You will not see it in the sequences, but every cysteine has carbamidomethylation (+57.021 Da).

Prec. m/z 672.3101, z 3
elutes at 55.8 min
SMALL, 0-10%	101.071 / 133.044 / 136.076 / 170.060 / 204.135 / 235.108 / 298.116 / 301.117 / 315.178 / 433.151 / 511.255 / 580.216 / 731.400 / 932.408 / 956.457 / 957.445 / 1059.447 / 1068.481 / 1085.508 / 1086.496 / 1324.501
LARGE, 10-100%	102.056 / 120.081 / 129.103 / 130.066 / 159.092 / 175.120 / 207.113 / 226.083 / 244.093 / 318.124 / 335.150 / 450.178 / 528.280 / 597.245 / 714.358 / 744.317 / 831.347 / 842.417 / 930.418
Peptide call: KVGNEWQNEVSFFDCR - high, 99%
Calculated monoisotopic mass: 2013.9003 Da | Source protein: Single-stranded DNA-binding protein (ssb, A0A5C0R971) | Order not shown by the fragments: K1-E5
Interpreted peaks:
* 101.071 = imm Q
* 102.056 = imm E
* 120.081 = imm F
* 133.044 = imm C(cam)
* 159.092 = imm W
* 175.120 = y1
* 207.113 = int(SF-CO)
* 226.083 = int(NE-H2O)
* 235.108 = int(SF)
* 244.093 = int(NE)
* 301.117 = int(GNE)
* 318.124 = y2-NH3
* 335.150 = y2
* 433.151 = y3-NH3
* 450.178 = y3
* 511.255 = b5-NH3
* 528.280 = b5
* 580.216 = y4-NH3
* 597.245 = y4
* 714.358 = b6
* 744.317 = y5
* 831.347 = y6
* 842.417 = b7
* 930.418 = y7
* 956.457 = b8
* 1059.447 = y8
* 1068.481 = b9-NH3
* 1085.508 = b9

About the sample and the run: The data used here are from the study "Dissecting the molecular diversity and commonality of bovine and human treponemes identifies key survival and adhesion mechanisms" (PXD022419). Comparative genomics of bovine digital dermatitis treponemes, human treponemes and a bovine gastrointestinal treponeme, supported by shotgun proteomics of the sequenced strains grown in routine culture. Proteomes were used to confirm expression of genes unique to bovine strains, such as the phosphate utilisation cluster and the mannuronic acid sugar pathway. Sample details: material: cell pellet. Digestion protease: trypsin. Acquisition instrument: Q Exactive.